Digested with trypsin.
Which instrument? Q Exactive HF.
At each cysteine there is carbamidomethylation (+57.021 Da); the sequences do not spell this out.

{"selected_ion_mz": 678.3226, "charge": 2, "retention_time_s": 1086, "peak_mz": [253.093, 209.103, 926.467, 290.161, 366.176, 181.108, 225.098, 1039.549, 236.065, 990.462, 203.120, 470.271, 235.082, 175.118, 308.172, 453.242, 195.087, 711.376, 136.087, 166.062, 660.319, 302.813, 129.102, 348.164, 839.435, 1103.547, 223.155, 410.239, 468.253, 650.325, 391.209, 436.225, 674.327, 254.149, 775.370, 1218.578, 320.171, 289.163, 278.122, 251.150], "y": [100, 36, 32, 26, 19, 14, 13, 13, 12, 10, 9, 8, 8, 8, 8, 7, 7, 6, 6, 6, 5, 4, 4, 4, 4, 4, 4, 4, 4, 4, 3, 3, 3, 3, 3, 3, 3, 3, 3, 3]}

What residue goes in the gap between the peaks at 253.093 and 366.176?
The residue mass of leucine or isoleucine (L/I) is 113.084, which matches the gap of 113.083.

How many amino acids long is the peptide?
12 residues long.

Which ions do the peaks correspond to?
175.118 y1; 470.271 y4; 674.327 y6; 775.370 y7; 990.462 y9; 1103.547 y10; 253.093 b2; 366.176 b3; 453.242 y4-NH3; 711.376 y7-CH4SO; 839.435 y8-CH4SO; 926.467 y9-CH4SO; 1039.549 y10-CH4SO; 235.082 b2-H2O; 348.164 b3-H2O; 225.098 a2; 223.155 int. HI-CO; 251.150 int. HI

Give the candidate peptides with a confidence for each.
DHISQTGM(ox)PPTR, 0.99